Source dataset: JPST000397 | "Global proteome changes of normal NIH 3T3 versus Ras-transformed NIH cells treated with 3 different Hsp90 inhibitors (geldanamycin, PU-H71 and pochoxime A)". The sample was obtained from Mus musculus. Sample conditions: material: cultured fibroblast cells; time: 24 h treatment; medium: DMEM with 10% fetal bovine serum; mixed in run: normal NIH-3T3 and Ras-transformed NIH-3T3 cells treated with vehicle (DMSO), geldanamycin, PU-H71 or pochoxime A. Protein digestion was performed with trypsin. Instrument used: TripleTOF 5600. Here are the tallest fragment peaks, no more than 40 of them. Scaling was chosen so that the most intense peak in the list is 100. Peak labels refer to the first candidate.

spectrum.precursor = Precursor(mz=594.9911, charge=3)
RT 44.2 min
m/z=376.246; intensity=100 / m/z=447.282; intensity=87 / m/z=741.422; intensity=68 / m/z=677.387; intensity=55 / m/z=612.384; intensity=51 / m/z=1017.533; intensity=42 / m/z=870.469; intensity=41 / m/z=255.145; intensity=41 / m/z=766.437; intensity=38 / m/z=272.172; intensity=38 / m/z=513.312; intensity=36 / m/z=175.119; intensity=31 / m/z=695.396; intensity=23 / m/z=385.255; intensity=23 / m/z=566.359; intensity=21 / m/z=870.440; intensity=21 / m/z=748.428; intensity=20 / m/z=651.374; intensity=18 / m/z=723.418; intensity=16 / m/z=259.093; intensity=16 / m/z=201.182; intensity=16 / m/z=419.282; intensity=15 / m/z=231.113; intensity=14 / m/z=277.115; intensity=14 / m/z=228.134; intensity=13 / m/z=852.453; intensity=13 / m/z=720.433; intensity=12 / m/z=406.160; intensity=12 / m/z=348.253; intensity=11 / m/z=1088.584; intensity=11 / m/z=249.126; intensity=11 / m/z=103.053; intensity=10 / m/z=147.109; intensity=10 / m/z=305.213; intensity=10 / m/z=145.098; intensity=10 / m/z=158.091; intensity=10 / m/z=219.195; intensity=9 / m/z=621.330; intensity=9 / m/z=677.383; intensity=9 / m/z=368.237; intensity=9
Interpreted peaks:
y1-NH3: 158.091
y1: 175.119
internal-VQ: 228.134
y2-NH3: 255.145
internal-EE: 259.093
y2: 272.172
internal-FE: 277.115
intact tag: 305.213
a1: 348.253
b1: 376.246
y3: 385.255
internal-FEE: 406.160
b2: 447.282
y4: 513.312
a3: 566.359
y5: 612.384
b4-H2O: 677.387
b4: 695.396
y6-H2O: 723.418
y6: 741.422
b5-H2O: 748.428
b5: 766.437
y7-H2O: 852.453
y7: 870.469
y8: 1017.533
y9: 1088.584
Assignment: [iTRAQ8plex]-AAFTAFEEVQLPR, probability 0.99
Monoisotopic mass: 1781.9619 Da
Bond coverage: 11 of 12
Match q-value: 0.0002
Protein: Coiled-coil domain-containing protein 124 (Ccdc124, Q9D8X2)
Residues: 165-177
Neutral mass: 1781.951 Da
Residues the ladder does not order: F3-T4